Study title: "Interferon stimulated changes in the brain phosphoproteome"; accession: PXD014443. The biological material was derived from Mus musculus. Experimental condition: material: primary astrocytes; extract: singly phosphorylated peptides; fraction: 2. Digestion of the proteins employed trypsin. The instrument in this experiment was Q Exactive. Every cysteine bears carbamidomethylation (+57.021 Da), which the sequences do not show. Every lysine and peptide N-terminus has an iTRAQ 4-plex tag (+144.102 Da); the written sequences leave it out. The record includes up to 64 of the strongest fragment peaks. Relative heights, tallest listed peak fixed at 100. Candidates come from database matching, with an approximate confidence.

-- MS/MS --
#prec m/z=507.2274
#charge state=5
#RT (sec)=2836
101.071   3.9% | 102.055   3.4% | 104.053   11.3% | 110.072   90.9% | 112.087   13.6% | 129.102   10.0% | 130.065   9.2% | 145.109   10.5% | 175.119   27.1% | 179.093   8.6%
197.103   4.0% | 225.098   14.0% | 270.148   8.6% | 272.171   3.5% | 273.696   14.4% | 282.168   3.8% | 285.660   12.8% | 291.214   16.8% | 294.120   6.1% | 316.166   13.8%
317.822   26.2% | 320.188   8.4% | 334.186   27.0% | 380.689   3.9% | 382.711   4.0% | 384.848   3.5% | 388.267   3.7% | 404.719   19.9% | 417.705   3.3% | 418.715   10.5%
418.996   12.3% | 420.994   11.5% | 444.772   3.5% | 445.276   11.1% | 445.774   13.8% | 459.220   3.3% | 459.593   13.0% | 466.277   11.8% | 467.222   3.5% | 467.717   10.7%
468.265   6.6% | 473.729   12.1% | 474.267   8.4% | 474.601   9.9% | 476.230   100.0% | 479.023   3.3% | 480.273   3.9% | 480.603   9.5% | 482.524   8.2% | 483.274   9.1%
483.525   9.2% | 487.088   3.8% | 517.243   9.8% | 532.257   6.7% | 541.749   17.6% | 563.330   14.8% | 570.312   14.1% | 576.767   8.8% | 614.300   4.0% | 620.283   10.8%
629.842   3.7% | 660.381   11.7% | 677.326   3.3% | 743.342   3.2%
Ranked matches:
* SRHSSHDMLSHS(ph)WEGNRER [tentative]
* SRHSSHDMLS(ph)HSWEGNRER [tentative]
These differ only in where the modification sits.
From protein: Tight junction protein 2 (Tjp2, Q9Z0U1)
What each peak is (first sequence): 476.230 = b7 2+ | 110.072 = immonium H | 175.119 = y1 | 317.822 = b7 3+ | 541.749 = b8 2+ | 225.098 = HS internal | 316.166 = y5 2+ | 112.087 = immonium R-NH3 | 473.729 = y7 2+ | 104.053 = immonium M | 620.283 = y10-H3PO4 2+ | 467.717 = b7-NH3 2+ | 145.109 = cleaved tag | 418.715 = b6 2+ | 576.767 = y9-H3PO4 2+ | 197.103 = HS-CO internal | 614.300 = y5-NH3 | 380.689 = y6 2+ | 467.222 = b7-H2O 2+ | 102.055 = immonium E | 743.342 = y6-NH3